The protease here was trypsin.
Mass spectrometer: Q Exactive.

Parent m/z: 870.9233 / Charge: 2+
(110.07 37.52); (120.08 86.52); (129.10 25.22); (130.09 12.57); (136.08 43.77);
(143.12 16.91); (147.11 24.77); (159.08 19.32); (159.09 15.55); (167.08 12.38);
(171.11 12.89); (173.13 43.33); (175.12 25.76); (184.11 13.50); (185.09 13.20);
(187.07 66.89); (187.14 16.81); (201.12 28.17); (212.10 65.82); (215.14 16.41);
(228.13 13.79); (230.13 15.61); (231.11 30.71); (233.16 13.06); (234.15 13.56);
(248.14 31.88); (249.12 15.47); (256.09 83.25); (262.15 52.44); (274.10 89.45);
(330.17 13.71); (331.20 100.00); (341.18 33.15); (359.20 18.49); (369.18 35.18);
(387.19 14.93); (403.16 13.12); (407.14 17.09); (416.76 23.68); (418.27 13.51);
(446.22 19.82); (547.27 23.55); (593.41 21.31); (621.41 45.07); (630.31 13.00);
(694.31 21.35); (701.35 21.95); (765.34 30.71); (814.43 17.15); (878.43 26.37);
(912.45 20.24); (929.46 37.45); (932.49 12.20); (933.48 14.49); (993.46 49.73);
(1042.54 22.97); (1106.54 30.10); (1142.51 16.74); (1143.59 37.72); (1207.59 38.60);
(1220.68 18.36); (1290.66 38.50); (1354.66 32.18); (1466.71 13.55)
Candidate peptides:
1. GESLFTLDLAM(ox)TDPSK: 50%
2. GESIFTLDLAM(ox)TDPSK: 50%
These differ only by I and L, which have the same mass.
Assignments, assuming the first: 120.08 is imm(F), 129.10 is y1-18, 130.09 is y1-17, 147.11 is y1, 159.08 is a2, 167.08 is internal-PS-18, 173.13 is internal-SL-28, 185.09 is internal-PS, 187.07 is b2, 187.14 is internal-TL-28, 201.12 is internal-SL, 215.14 is internal-TL, 231.11 is internal-FT-18, 234.15 is y2, 249.12 is internal-FT, 256.09 is b3-18, 274.10 is b3, 331.20 is y3, 369.18 is b4-18, 387.19 is b4, 446.22 is y4, 547.27 is y5, 630.31 is y6-64, 694.31 is y6, 701.35 is y7-64, 765.34 is y7, 814.43 is y8-64, 878.43 is y8, 929.46 is y9-64, 993.46 is y9, 1042.54 is y10-64, 1106.54 is y10, 1143.59 is y11-64, 1207.59 is y11, 1290.66 is y12-64, 1354.66 is y12